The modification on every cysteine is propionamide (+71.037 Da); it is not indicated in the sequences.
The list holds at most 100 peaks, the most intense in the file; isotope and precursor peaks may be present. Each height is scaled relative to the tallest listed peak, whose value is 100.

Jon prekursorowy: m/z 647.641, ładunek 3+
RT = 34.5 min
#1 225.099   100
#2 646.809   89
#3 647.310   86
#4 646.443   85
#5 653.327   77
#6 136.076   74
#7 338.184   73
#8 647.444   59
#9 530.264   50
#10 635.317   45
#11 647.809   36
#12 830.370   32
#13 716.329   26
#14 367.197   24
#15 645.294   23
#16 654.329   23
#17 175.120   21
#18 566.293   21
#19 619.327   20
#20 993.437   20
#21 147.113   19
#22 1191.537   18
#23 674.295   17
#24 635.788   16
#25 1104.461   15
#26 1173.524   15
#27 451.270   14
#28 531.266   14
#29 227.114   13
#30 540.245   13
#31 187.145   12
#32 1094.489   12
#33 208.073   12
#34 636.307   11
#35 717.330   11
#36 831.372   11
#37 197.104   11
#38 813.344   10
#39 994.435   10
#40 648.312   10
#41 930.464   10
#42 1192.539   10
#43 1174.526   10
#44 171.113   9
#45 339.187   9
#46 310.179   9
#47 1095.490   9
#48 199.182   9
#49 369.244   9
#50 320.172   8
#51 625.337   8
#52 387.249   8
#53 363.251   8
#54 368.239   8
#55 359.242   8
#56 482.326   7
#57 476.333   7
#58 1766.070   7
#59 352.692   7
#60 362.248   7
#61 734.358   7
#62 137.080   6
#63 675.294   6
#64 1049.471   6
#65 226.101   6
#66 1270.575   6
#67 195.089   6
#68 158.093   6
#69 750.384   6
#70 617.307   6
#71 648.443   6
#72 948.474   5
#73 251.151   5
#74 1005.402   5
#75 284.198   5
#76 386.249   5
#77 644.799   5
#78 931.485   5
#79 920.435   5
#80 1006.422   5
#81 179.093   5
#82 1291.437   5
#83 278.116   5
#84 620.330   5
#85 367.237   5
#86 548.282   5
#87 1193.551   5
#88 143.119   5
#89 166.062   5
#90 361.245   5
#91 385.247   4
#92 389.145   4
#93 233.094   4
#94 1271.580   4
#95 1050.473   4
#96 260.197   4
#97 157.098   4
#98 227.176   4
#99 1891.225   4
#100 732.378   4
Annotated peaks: 136.076 is Y immonium; 137.080 is Y immonium M+1; 147.113 is y1; 197.104 is a2; 199.182 is internal LI-CO; 225.099 is b2; 226.101 is b2 M+1; 227.176 is internal LI; 251.151 is internal HL; 278.116 is internal YN; 310.179 is y2; 320.172 is b3-H2O; 338.184 is b3; 339.187 is b3 M+1; 367.197 is y3; 451.270 is b4; 530.264 is y4; 531.266 is y4 M+1; 548.282 is b5-H2O; 566.293 is b5; 625.337 is a6; 635.317 is b6-H2O; 635.788 is y11-H2O^2; 644.799 is y11^2; 645.294 is y5; 653.327 is b6; 654.329 is b6 M+1; 716.329 is y6; 717.330 is y6 M+1; 732.378 is b7-H2O; 750.384 is b7; 813.344 is y7-NH3; 830.370 is y7; 831.372 is y7 M+1; 930.464 is b9-H2O; 948.474 is b9; 993.437 is y8; 994.435 is y8 M+1; 1094.489 is y9; 1095.490 is y9 M+1; 1173.524 is y10-H2O; 1174.526 is y10-H2O M+1; 1191.537 is y10; 1192.539 is y10 M+1; 1193.551 is y10 M+2; 1270.575 is y11-H2O; 1271.580 is y11-H2O M+1
Top hit: SHLIDSPPTYNADYGYK
Probability: 0.99
Competing matches: none in contention
Molecular formula: C88H125N21O29
Source protein: Prostaglandin G/H synthase 2 (PTGS2, P35354)
Protein positions: 107-123
Species: Homo sapiens
Stretches of unproven order: S1-H2

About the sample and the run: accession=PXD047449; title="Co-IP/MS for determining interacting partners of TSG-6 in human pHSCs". This sample is of Homo sapiens origin. Conditions of this sample: material: primary hepatic stellate cells; treatment: vehicle (PBS); time: 2 h; extract: anti-His tag co-immunoprecipitation. Proteins were cut into peptides with trypsin. Measured on Orbitrap Fusion (HCD).